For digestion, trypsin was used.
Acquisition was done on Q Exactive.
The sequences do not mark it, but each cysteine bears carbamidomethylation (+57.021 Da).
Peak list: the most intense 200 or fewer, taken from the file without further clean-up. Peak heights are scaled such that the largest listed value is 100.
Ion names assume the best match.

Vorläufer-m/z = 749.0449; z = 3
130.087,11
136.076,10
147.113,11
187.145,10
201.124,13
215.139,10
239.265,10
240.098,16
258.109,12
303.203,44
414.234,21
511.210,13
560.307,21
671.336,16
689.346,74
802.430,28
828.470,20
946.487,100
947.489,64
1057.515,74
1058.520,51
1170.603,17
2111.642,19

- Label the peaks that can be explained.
  y1 at 147.11 | y2 at 303.20 | y4 at 560.31 | y5 at 689.35 | y6 at 802.43 | y8 at 946.49 | b7^2 at 414.23 | b9 at 1057.52 | b10 at 1170.60 | y1-NH3 at 130.09 | y5-H2O at 671.34 | internal SL at 201.12 | internal EQ-H2O at 240.10 | internal EQ at 258.11 | y8 isotope at 947.49 | b9 isotope at 1058.52

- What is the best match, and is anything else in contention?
  TKLEQQVDDLEGSLEQEK[+27.9949]K
Confidence in the match: high, 90%
Runners-up: none

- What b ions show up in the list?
  b7, b9 and b10.